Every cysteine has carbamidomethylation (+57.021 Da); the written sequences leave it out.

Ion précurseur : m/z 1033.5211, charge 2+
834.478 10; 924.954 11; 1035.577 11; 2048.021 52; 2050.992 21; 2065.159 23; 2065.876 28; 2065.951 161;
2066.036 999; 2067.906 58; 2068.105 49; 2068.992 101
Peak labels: 834.478 is b7, 924.954 is b16^2, 2066.036 is precursor
Peptide: VKINHIEFEGNEHVSDAK - possible, 60%
Neutral mass: 2065.028 Da

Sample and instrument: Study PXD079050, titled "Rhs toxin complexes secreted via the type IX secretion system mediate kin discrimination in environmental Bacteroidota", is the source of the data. Sample species: Chryseobacterium nematophagum. Conditions of this sample: material: culture supernatant (secreted proteins); time: overnight culture; extract: TCA precipitation. Proteolytic enzyme: trypsin. Spectra were acquired on timsTOF HT.